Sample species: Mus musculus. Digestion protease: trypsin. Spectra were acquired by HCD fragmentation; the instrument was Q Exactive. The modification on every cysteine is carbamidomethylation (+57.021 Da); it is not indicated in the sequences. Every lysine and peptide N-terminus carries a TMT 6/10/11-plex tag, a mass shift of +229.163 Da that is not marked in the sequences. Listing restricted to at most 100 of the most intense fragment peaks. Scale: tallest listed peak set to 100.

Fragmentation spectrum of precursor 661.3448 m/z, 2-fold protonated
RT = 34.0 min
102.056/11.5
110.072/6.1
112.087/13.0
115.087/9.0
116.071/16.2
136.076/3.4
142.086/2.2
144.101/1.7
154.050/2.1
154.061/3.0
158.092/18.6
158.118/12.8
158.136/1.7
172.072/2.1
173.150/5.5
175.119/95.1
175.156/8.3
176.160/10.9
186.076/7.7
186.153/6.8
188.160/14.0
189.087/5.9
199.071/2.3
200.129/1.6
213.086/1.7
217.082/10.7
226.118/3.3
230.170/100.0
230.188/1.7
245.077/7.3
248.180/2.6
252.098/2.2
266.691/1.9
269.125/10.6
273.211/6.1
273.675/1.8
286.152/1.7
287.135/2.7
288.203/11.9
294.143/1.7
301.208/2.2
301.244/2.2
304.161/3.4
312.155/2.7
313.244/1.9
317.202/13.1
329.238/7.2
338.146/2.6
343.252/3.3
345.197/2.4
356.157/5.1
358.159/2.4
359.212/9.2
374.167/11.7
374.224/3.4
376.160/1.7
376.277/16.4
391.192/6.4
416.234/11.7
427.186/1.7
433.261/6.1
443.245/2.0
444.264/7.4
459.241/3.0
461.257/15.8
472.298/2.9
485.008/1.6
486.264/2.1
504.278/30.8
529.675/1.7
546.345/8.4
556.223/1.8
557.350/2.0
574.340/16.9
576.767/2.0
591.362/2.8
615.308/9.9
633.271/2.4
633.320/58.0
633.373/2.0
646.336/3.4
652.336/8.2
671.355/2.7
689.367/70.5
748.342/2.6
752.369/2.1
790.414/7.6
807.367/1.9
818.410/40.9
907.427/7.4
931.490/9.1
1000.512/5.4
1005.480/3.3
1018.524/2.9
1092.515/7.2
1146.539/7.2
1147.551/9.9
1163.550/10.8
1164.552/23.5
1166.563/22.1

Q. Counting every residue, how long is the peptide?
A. Length: 10 residues.

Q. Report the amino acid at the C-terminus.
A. Arginine, R.

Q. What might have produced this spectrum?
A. SGSLDELSER 99%

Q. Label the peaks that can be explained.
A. 175.119: y1; 304.161: y2; 391.192: y3; 504.278: y4; 633.320: y5; 748.342: y6; 1005.480: y9; 317.202: b1; 374.224: b2; 461.257: b3; 574.340: b4; 689.367: b5; 818.410: b6; 931.490: b7; 1018.524: b8; 158.092: y1-NH3; 286.152: y2-H2O; 287.135: y2-NH3; 374.167: y3-NH3; 486.264: y4-H2O; 615.308: y5-H2O; 443.245: b3-H2O; 671.355: b5-H2O; 1000.512: b8-H2O; 433.261: a3; 546.345: a4; 790.414: a6; 652.336: p-H2O 2+; 189.087: int SE-CO; 199.071: int SE-H2O; 217.082: int SE; 245.077: int DE; 358.159: int LDE; 102.056: immonium E; 112.087: immonium R-NH3; 230.170: intact tag

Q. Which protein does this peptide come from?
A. Fibrinogen alpha chain (Fga, E9PV24), residues 451 to 460; it is shared, with other genes numbering 1.

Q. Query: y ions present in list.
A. y1, y2, y3, y4, y5, y6 and y9.

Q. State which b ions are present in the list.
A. b1, b2, b3, b4, b5, b6, b7 and b8.